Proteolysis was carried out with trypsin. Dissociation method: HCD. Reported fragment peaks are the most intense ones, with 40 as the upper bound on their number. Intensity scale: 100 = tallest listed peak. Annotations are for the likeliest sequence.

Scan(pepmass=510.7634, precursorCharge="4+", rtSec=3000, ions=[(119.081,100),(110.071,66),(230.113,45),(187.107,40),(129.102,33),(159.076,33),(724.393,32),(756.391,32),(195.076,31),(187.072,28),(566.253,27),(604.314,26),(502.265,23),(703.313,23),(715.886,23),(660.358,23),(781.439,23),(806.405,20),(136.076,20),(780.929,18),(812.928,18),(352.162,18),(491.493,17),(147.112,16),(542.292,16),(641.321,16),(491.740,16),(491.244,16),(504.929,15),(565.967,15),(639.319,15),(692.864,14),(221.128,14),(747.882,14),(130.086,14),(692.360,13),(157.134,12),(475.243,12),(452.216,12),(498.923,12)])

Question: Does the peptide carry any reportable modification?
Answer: Yes, it bears oxidation on M17.

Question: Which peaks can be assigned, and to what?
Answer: 110.071 immonium H, 230.113 b2+, 187.107 internal SV, 129.102 y1-H2O+, 159.076 internal TG, 724.393 y13-CH4SO++, 756.391 y13++, 187.072 internal DA, 566.253 y5+, 604.314 y16+++, 703.313 y6+, 660.358 b12-H2O++, 780.929 y14-CH4SO++, 812.928 y14++, 352.162 y6++, 147.112 y1+, 542.292 y14+++, 565.967 y15+++, 639.319 b6-H2O+, 692.864 y12++ isotope, 747.882 y13-NH3++, 130.086 y1-NH3+, 692.360 y12++, 452.216 y4+

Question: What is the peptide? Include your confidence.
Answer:
- TQDALQQRPSVLHNTGM(ox)K: 0.99

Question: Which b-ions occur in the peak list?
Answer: b2.

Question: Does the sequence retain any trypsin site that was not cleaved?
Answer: No site was missed.

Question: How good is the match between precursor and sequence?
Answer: The m/z should be 510.7627 in theory, so the error is +1.3 ppm.

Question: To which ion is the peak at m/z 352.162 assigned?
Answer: Peak m/z 352.162 -> y6++: the last 6 residues (HNTGMK), charge 2+.